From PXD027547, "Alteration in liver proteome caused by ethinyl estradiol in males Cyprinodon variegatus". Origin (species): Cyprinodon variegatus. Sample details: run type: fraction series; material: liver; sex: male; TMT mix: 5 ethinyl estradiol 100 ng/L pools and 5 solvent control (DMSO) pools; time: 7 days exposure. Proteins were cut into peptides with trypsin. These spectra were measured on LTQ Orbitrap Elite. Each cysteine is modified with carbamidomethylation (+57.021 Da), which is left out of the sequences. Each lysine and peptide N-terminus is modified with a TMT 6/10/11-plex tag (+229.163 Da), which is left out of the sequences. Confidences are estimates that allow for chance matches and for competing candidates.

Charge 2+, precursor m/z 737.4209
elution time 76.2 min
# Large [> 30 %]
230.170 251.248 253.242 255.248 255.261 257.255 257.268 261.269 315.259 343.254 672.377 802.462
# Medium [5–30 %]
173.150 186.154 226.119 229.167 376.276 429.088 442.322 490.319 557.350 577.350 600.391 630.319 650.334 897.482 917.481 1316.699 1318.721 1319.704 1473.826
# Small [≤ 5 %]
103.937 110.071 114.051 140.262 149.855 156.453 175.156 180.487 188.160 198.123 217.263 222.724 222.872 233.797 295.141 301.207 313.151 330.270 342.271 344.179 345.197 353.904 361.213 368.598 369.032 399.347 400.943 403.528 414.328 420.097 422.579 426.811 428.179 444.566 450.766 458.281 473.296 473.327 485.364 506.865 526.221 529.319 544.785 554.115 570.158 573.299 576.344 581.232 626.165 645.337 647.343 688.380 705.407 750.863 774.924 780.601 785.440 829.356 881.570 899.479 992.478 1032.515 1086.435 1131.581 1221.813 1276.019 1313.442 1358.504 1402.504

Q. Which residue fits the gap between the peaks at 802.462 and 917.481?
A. The peaks are 115.019 apart, matching aspartate (D) with residue mass 115.027.

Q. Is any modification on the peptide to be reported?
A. No modification to report.

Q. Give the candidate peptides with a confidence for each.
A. IVDDPQSNK
Confidence: very high, 99%

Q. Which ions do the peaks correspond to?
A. 376.276: y1 +K, 490.319: y2 +N, 577.350: y3 +S, 705.407: y4 +Q, 802.462: y5 +P, 917.481: y6 +D, 1032.515: y7 +D, 1131.581: y8 +V, 343.254: b1 +I, 442.322: b2 +V, 557.350: b3 +D, 672.377: b4 +D, 897.482: b6 +PQ, 473.296: y2-NH3, 688.380: y4-NH3, 785.440: y5-NH3, 899.479: y6-H2O, 315.259: a1, 414.328: a2, 1473.826: prec, 295.141: internal-PQS-H2O, 313.151: internal-PQS, 428.179: internal-DPQS, 230.170: intact tag

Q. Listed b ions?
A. b1, b2, b3, b4 and b6.